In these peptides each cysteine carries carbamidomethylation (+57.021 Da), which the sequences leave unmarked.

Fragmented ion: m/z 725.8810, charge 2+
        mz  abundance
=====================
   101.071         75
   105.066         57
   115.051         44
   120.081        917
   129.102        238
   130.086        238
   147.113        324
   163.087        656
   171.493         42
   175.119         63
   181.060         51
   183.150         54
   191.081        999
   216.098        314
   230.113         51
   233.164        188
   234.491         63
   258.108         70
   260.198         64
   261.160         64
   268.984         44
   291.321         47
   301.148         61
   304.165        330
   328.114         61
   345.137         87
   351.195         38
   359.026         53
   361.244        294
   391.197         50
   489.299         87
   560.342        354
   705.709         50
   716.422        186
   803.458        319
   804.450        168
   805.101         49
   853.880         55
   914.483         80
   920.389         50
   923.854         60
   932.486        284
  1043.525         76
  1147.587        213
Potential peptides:
1. [Carbamyl]-FLSQESGVAQTLK | confident, 99%
PTMs: carbamylation on the N-terminus
Molecular formula: C63H103N17O22
Cleavages seen: 11 of 12
Organism: Homo sapiens
Ion assignments:
  191.081 b1
  120.081 imm. F
  163.087 a1
  560.342 y5
  304.165 b2
  147.113 y1
  803.458 y8
  216.098 int SQ
  361.244 y3
  932.486 y9
  129.102 y1-H2O
  130.086 y1-NH3
  1147.587 y11
  716.422 y7
  489.299 y4
  345.137 int SQE
  914.483 y9-H2O
  1043.525 y10-NH3
  101.071 imm. Q
  258.108 int QE
  260.198 y2
  301.148 int AQT
  230.113 int QT
  391.197 b3

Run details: The sample was taken from Homo sapiens. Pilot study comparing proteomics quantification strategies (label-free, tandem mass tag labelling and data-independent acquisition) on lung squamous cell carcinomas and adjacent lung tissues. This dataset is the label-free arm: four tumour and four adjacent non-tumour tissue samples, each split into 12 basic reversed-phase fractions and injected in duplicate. Sample conditions: material: lung tissue; clinical group: adjacent non-tumor lung; method: label-free LC-MS/MS, Q Exactive, basic reversed-phase fractionation; fraction: bRPLC fraction 07. The protein sample was treated with trypsin for digestion. How were the ions fragmented? By HCD.